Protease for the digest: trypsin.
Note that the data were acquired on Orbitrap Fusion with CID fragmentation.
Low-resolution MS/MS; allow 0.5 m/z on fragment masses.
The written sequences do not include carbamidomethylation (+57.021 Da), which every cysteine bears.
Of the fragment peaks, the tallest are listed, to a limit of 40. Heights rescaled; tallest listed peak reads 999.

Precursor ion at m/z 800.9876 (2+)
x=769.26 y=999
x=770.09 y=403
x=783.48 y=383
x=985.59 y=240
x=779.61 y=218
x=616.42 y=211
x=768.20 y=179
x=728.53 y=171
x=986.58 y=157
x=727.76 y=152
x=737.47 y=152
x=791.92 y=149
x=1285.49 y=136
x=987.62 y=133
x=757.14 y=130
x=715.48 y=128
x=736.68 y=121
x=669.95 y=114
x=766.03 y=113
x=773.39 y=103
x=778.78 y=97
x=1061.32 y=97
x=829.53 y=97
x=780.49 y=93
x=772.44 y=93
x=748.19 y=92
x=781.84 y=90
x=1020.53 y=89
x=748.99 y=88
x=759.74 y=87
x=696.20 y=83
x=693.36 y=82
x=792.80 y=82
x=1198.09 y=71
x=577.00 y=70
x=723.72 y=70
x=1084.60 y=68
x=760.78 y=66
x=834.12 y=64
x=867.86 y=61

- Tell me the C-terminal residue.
  Lysine (K).

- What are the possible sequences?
  KKM[+15.9949]LVGVNVLADAVK 99%

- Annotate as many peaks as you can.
  616.42 [y6 or b5] | 715.48 [y7] | 772.44 [b7] | 791.92 [precursor-H2O^2] | 829.53 [y8] | 985.59 [y10 or b9] | 1084.60 [y11]

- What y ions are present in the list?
  y7, y8 and y11.